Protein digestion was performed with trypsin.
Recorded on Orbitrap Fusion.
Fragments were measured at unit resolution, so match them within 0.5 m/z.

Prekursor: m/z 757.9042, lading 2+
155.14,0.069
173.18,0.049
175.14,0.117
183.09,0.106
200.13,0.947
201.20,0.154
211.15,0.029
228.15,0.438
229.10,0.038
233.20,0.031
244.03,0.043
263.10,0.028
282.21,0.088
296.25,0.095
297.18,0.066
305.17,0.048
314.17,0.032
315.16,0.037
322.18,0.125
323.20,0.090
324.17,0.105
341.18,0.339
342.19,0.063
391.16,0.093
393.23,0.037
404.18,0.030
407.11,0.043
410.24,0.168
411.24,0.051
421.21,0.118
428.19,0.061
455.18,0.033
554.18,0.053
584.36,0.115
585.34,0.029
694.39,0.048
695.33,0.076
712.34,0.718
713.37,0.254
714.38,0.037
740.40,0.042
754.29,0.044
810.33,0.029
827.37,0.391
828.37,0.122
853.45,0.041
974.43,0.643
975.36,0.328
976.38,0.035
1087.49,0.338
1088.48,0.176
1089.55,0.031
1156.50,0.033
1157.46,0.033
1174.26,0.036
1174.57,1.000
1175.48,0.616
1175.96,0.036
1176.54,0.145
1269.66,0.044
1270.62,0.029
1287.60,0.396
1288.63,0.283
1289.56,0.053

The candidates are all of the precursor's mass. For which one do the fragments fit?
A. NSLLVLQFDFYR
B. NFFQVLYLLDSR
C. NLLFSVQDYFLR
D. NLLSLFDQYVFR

D - NLLSLFDQYVFR.

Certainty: almost certain, 99%
Ions assigned:
175.14,y1
322.18,y2
421.21,y3
584.36,y4
712.34,y5
827.37,y6
974.43,y7
1087.49,y8
1174.57,y9
1287.60,y10
228.15,b2
341.18,b3
428.19,b4
305.17,y2-NH3
404.18,y3-NH3
694.39,y5-H2O
695.33,y5-NH3
810.33,y6-NH3
1156.50,y9-H2O
1269.66,y10-H2O
211.15,b2-NH3
324.17,b3-NH3
410.24,b4-H2O
200.13,a2
585.34,y4 isotope
713.37,y5 isotope
828.37,y6 isotope
975.36,y7 isotope
1088.48,y8 isotope
1175.48,y9 isotope
1288.63,y10 isotope